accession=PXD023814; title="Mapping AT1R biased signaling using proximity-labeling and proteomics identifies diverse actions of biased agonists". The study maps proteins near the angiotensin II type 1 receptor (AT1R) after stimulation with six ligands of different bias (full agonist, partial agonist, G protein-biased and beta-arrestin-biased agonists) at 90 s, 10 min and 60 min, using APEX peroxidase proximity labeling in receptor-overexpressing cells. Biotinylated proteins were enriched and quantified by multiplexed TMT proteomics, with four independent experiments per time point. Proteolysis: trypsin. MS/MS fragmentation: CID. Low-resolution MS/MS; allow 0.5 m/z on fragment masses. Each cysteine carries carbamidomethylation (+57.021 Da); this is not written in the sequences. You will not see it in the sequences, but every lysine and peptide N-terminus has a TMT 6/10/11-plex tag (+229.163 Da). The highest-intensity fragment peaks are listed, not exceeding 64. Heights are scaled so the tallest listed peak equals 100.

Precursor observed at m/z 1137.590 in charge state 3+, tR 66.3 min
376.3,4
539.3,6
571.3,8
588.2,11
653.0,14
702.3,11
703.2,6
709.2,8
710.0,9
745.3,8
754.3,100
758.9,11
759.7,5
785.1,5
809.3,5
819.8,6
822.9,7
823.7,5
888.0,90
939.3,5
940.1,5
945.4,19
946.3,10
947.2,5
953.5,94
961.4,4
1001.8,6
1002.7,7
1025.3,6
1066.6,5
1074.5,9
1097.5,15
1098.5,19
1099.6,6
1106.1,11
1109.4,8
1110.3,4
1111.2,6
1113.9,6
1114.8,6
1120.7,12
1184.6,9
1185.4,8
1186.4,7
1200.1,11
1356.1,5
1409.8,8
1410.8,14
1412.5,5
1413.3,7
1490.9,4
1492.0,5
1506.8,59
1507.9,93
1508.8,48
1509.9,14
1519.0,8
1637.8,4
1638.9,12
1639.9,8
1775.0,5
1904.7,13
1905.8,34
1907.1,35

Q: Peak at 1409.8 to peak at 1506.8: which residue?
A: The peaks are 97.0 apart, matching proline (P) with residue mass 97.1.

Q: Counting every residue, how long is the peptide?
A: Residues: 26.

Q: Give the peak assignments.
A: 539.3: y2, 702.3: y3, 1097.5: y7, 1184.6: y8, 1409.8: y10, 1506.8: y11, 754.3: y11 2+, 1637.8: y12, 588.2: b4, 945.4: b7, 653.0: b10 2+, 709.2: b11 2+, 758.9: b12 2+, 822.9: b13 2+, 888.0: b14 2+, 1904.7: b15, 1113.9: b18 2+, 703.2: y3 isotope, 946.3: b7 isotope

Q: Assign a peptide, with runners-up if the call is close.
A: VSGDYGHPVYIVQEMPPQSPANIYYK
Conf.: 0.99